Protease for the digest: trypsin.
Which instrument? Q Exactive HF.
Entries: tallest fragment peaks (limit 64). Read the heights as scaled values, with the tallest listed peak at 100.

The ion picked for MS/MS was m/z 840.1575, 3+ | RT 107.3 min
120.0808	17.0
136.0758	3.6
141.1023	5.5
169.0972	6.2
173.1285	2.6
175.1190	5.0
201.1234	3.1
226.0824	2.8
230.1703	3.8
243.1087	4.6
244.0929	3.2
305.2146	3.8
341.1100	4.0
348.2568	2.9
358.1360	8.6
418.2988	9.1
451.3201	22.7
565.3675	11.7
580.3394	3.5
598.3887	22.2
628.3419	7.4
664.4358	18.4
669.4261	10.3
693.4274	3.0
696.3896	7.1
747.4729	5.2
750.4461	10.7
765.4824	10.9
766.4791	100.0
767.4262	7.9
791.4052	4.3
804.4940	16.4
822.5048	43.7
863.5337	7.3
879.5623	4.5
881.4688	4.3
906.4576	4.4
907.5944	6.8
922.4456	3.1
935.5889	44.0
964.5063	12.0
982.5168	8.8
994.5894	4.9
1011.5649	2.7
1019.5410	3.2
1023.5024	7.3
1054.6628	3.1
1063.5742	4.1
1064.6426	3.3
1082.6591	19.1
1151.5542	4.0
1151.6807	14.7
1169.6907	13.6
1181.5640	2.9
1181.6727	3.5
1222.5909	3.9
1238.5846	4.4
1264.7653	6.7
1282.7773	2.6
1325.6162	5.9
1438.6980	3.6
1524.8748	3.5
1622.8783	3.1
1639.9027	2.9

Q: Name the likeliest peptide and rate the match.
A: [TMTpro]-LFVTGLFSLNQDIPAFK[TMTpro]
Confidence in the match: secure

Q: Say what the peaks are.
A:
766.4791 → y4
935.5889 → b6
822.5048 → b5
451.3201 → y1
598.3887 → y2
1082.6591 → b7
664.4358 → b3
120.0808 → F immonium
804.4940 → b5-H2O
1151.6807 → b8-H2O
1169.6907 → b8
565.3675 → b2
765.4824 → b4
669.4261 → y3
418.2988 → b1
358.1360 → int(NQD)
907.5944 → a6
1264.7653 → b9-H2O
169.0972 → int(PA)
141.1023 → int(PA-CO)
747.4729 → b4-H2O
994.5894 → y6
243.1087 → int(NQ)
879.5623 → y5
305.2146 → whole tag
1524.8748 → b11
1064.6426 → b7-H2O
244.0929 → int(QD)
1622.8783 → b12-NH3
1054.6628 → a7
201.1234 → int(VT)
1639.9027 → b12
173.1285 → int(VT-CO)
1282.7773 → b9

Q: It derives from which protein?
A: Exportin-1 (Xpo1, Q80U96), residues 996 to 1012 (other genes whose proteins hold it: 1).